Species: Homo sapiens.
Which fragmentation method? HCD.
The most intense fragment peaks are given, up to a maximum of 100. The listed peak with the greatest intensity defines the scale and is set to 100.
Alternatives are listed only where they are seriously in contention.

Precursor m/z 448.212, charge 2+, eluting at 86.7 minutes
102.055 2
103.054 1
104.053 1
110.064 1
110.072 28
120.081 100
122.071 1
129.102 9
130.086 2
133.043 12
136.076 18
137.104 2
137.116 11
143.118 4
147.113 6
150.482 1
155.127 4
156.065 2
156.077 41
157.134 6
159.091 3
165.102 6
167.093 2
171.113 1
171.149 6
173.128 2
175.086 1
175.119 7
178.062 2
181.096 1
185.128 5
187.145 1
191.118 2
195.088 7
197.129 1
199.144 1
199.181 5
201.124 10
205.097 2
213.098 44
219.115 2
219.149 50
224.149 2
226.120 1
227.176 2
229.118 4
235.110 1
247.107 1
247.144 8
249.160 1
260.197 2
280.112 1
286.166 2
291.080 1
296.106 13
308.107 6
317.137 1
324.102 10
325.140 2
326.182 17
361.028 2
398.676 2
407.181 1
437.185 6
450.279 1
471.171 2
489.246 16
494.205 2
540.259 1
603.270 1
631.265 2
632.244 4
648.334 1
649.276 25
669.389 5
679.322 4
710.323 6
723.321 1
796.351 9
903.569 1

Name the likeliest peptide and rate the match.
VFC[Carbamidomethyl]YLGH (very high, 99%)

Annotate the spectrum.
[(120.08, "immonium F"), (219.15, "a2"), (213.10, "y2"), (156.08, "y1"), (110.07, "immonium H"), (649.28, "y5"), (136.08, "immonium Y"), (326.18, "y3"), (489.25, "y4"), (296.11, "int(C[Carbamidomethyl]Y-CO)"), (133.04, "immonium C(cam)"), (324.10, "int(C[Carbamidomethyl]Y)"), (796.35, "y6"), (247.14, "b2"), (195.09, "y2-H2O"), (308.11, "int(FC[Carbamidomethyl])"), (437.19, "int(C[Carbamidomethyl]YL)"), (143.12, "int(LG-CO)"), (494.21, "int(C[Carbamidomethyl]YLG)"), (325.14, "y5++"), (471.17, "int(FC[Carbamidomethyl]Y)"), (398.68, "y6++"), (280.11, "int(FC[Carbamidomethyl]-CO)"), (171.11, "int(LG)")]

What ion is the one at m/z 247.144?
It is b2 at m/z 247.144: the first 2 residues (VF), charge 1+.

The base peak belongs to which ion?
m/z 120.081: immonium F, the immonium ion of phenylalanine.

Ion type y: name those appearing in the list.
y1, y2, y3, y4, y5 and y6.

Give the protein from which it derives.
Superkiller complex protein 3 (SKIC3, Q6PGP7), residues 495 to 501.